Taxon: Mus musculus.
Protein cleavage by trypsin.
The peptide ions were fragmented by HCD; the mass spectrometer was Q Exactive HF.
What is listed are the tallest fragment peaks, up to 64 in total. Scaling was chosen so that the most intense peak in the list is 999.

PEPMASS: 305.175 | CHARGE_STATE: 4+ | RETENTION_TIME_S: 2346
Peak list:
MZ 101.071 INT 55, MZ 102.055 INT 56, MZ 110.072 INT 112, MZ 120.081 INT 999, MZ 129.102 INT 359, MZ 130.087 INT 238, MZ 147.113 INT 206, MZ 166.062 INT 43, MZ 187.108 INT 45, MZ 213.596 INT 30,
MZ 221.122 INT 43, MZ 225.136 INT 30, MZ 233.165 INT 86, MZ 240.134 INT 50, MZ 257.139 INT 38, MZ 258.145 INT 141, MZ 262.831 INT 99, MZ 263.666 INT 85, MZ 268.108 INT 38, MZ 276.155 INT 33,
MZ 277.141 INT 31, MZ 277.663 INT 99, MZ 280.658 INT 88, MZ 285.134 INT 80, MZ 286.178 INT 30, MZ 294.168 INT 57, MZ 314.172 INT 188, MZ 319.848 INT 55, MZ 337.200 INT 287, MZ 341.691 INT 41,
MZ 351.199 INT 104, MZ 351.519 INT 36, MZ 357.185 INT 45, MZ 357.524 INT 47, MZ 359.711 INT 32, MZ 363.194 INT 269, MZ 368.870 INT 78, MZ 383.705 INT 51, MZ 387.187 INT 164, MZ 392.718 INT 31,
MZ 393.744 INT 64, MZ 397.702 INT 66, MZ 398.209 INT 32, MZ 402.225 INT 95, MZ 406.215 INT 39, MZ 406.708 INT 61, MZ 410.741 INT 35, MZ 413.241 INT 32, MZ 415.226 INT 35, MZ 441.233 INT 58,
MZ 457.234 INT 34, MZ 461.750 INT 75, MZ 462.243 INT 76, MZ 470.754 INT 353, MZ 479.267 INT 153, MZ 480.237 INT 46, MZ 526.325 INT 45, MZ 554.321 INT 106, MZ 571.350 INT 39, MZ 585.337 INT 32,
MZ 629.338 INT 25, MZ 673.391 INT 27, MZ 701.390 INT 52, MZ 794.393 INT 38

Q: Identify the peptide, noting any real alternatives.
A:
1. LFHRFLQEK (0.99)

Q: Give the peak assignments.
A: 147.113: y1; 276.155: y2; 410.741: y6++; 479.267: y7++; 319.848: y7+++; 368.870: y8+++; 554.321: b4; 277.663: b4++; 701.390: b5; 351.199: b5++; 129.102: y1-H2O; 130.087: y1-NH3; 258.145: y2-H2O; 387.187: y3-NH3; 402.225: y6-NH3++; 470.754: y7-NH3++; 233.165: a2; 526.325: a4; 673.391: a5; 257.139: int(FH-CO); 285.134: int(FH); 294.168: int(HR); 441.233: int(FHR); 101.071: immonium Q; 102.055: immonium E; 110.072: immonium H; 120.081: immonium F

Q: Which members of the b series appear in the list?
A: b4 and b5.

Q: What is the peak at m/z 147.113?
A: The peak at m/z 147.113 is assigned to y1, which represents the last residue (K), charge 1+.